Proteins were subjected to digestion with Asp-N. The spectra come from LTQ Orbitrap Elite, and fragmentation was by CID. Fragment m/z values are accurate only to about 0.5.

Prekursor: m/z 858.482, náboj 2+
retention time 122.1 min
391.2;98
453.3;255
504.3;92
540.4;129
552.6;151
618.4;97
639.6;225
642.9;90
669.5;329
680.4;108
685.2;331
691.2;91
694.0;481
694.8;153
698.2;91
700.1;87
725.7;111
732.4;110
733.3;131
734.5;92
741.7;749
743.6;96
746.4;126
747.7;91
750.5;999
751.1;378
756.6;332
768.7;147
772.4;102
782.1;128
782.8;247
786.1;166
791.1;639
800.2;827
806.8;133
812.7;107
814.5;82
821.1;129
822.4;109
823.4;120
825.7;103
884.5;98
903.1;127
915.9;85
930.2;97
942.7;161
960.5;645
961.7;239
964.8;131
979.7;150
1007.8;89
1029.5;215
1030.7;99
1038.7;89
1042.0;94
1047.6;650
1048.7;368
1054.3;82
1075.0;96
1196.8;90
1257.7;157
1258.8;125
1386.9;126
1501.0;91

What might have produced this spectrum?
DQFLNKLTSPIELVV (confidence 99%)

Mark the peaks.
- 391.2: b3
- 504.3: b4
- 618.4: b5
- 669.5: y6
- 694.0: b12 2+
- 746.4: b6
- 750.5: b13 2+
- 756.6: y7
- 800.2: b14 2+
- 960.5: b8
- 1029.5: b9-H2O
- 1047.6: b9
- 1048.7: b9 iso1
- 1257.7: b11
- 1258.8: b11 iso1
- 1386.9: b12

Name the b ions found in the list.
b3, b4, b5, b6, b8, b9, b11, b12, b13 and b14.

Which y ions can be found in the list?
y6 and y7.

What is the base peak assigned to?
The signal at m/z 750.5 corresponds to b13 2+, namely the first 13 residues (DQFLNKLTSPIEL), charge 2+.